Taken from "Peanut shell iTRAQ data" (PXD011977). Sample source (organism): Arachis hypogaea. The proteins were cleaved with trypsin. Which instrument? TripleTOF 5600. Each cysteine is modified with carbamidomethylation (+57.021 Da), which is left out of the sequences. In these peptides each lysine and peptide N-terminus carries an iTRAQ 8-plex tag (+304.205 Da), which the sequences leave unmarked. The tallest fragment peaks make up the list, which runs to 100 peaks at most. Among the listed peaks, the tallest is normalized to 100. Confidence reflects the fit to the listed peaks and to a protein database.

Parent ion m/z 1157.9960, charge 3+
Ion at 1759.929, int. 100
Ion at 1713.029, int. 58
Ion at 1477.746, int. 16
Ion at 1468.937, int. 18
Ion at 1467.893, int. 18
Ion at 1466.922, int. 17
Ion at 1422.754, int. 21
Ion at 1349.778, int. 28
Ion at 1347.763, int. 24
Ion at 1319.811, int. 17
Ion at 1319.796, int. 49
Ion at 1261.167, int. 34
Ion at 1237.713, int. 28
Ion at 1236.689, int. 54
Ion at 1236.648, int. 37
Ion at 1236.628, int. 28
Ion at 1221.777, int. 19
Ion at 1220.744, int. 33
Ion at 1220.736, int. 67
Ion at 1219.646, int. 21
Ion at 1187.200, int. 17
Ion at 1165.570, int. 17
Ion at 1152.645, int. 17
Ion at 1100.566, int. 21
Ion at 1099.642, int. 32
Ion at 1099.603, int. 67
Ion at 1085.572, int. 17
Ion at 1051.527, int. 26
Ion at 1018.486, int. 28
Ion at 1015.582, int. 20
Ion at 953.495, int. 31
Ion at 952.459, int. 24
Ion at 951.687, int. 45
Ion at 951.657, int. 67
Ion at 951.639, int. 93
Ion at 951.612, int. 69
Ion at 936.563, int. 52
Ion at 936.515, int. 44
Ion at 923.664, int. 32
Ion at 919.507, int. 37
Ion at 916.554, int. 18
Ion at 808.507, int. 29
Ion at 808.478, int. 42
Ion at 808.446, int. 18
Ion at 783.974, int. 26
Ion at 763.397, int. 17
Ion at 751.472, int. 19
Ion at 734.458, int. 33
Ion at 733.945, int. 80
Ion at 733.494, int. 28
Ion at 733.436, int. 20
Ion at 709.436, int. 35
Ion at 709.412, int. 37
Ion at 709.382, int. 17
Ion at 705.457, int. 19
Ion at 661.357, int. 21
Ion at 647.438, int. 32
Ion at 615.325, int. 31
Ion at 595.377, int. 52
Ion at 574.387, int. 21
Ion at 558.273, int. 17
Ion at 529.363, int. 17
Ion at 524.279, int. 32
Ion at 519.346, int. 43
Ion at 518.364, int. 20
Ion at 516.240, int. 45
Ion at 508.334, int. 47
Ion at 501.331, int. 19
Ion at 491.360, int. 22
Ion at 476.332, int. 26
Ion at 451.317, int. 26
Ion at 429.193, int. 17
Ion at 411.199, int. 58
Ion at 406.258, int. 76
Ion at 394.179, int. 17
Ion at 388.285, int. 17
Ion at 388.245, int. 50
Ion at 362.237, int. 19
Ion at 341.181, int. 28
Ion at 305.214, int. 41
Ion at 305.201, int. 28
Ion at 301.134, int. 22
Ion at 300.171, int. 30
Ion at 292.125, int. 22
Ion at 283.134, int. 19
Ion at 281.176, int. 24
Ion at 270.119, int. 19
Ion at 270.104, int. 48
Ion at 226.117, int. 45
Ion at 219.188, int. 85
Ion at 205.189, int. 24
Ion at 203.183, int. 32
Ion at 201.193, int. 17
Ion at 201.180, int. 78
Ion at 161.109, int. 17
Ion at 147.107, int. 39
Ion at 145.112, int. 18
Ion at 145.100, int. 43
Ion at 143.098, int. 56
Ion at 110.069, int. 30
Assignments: y(1) +K = 451.317, y(2) +G = 508.334, y(3) +S = 595.377, y(4) +N = 709.412, y(5) +V = 808.478, y(7) +YQ = 1099.603, y(8) +H = 1236.648, y(13) = 1759.929, y(20)^2 = 1261.167, b(1) +T = 406.258, b(2) +L = 519.346, b(3) +K = 951.639, b(3)^2 = 476.332, b(6) +PGD = 1220.744, b(7) +V = 1319.811, b(8)^2 +F = 733.945, b(10) +VF = 1713.029, b(16)^2 = 1187.200, y(6)-17 = 919.507, y(8)-17 = 1219.646, b(2)-18 = 501.331, a(3) = 923.664, internal PQGQ = 411.199, internal PQGQL = 524.279, immonium H = 110.069, tag ion = 305.214
Rank 1: TLKPGDVFVFPQGQLHYQVNSGK [0.99]
Modified residues: only the fixed ones | Theoretical neutral mass: 3470.9442 Da | Mass error: +6.3 ppm | Backbone bonds with an ion: 14 of 22 | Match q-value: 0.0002 | Source protein: Germin-like protein (Ahy_A09g045604, A0A445BMQ6) | Protein positions: 137-159 | Neutral mass: 3470.966 Da